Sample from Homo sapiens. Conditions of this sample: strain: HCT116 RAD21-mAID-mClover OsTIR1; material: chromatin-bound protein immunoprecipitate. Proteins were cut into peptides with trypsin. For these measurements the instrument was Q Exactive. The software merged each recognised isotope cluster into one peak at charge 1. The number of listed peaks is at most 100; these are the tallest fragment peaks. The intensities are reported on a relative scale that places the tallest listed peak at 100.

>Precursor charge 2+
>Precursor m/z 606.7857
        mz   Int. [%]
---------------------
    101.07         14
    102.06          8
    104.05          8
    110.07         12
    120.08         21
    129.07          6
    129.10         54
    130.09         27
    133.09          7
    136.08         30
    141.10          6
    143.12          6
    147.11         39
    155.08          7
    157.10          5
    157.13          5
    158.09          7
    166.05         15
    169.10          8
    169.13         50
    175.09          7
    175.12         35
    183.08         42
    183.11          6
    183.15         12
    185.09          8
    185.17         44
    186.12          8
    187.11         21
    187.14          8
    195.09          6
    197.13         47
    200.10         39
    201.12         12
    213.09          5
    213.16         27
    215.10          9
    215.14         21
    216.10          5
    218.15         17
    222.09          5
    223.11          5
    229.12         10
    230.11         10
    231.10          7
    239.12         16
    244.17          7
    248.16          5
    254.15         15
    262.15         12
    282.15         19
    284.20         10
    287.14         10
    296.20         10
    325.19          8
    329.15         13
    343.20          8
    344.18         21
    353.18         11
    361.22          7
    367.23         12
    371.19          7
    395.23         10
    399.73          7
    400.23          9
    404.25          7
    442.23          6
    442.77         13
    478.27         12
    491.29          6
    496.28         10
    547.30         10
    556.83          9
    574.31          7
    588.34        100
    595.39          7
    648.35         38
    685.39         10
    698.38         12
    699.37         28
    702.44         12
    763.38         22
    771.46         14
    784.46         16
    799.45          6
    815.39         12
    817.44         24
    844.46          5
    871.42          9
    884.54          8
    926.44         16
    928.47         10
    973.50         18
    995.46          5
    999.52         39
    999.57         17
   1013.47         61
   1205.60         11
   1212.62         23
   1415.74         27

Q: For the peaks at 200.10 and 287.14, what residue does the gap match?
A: The match is serine (S): gap 87.04, residue mass 87.03.

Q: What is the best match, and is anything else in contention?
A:
- AQSYDTWVSR, very high

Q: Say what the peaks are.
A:
- y1, 175.12
- y2, 262.15
- y3, 361.22
- y4, 547.30
- y5, 648.35
- y6, 763.38
- y7, 926.44
- y8, 1013.47
- b2, 200.10
- b3, 287.14
- y1-17, 158.09
- y8-18, 995.46
- b2-17, 183.08
- Q immonium, 101.07
- Y immonium, 136.08

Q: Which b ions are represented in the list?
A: b2 and b3.